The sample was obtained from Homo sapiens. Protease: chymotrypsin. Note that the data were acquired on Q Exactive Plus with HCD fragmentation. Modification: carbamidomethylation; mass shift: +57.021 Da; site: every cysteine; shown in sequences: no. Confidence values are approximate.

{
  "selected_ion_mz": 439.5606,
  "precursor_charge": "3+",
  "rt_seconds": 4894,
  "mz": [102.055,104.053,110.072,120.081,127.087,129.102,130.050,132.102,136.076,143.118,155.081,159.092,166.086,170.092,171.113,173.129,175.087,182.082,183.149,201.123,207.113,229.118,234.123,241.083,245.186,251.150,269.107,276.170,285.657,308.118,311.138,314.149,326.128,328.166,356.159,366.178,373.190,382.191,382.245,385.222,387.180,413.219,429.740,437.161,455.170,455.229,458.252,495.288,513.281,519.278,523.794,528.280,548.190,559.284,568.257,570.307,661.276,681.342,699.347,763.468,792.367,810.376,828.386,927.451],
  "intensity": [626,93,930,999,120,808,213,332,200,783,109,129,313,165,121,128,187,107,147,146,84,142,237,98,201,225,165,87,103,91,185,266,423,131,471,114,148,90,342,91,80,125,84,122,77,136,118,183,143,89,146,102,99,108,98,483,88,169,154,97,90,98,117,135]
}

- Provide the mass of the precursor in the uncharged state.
  1315.660 Da, found by subtracting 1.00728 from the m/z and multiplying the difference by 3.

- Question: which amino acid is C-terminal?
  The residue is leucine or isoleucine (L/I).

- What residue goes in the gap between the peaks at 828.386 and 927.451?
  Here the gap is 99.065, a match for valine (V) with its residue mass of 99.068.

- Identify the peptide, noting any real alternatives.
  NFKVEEGMHLL
How sure: 99%
Lower-ranked matches: none

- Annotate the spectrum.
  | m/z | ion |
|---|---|
| 102.06 | imm(E) |
| 104.05 | imm(M) |
| 110.07 | imm(H) |
| 120.08 | imm(F) |
| 132.10 | y1 |
| 234.12 | a2 |
| 245.19 | y2 |
| 285.66 | y5++ |
| 326.13 | internal GMH |
| 373.19 | b3-NH3 |
| 382.19 | internal MHL |
| 382.25 | y3 |
| 455.17 | internal EGMH |
| 455.23 | y8-H2O++ |
| 513.28 | y4 |
| 519.28 | y9-H2O++ |
| 528.28 | y9++ |
| 570.31 | y5 |
| 681.34 | y6-H2O |
| 699.35 | y6 |
| 810.38 | y7-H2O |
| 828.39 | y7 |
| 927.45 | y8 |

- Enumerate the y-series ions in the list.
  y1, y2, y3, y4, y5, y6, y7, y8 and y9.

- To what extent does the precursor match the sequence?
  The mass error is +0.4 ppm, as the calculated m/z is 439.5604.

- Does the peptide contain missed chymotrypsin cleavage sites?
  It contains 2, located after F2 and L10.